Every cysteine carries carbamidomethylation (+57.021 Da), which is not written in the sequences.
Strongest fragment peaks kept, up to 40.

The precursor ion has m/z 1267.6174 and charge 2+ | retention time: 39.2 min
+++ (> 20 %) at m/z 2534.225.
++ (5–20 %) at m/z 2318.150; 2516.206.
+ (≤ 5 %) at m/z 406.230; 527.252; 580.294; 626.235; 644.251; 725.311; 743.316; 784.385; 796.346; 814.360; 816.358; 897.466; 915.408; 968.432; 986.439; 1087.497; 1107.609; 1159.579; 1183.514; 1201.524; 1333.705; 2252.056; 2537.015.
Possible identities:
#1 DTPSGDAVATATNPEPILGFSSTSAK, 99%
Modified residues: none
Formula: C108H172N28O42
Calculated monoisotopic mass: 2533.2184 Da
Mass error: +0.7 ppm
Matched intensity: 92%
Bond coverage: 13 of 25
Protein match: TonB-dependent receptor (CCNA_00615, A0A0H3C5V2)
Protein positions: 586-611
Organism: Caulobacter vibrioides
Measured neutral mass: 2533.220 Da
Order not shown by the fragments: D1-T2, P3-A7, P14-E15, P16-I17, G19-F20, T23-K26
Assignments: 406.230: y4, 580.294: y6, 784.385: y8, 897.466: y9, 1107.609: y11, 1333.705: y13, 2318.150: y24, 1159.579: y24(2+), 644.251: b7, 743.316: b8, 814.360: b9, 915.408: b10, 986.439: b11, 1087.497: b12, 1201.524: b13, 626.235: b7-H2O, 725.311: b8-H2O, 796.346: b9-H2O, 968.432: b11-H2O, 1183.514: b13-H2O, 2534.225: prec

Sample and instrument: Derived from Caulobacter vibrioides NA1000. Enzyme: trypsin. The measurements were made on timsTOF Pro.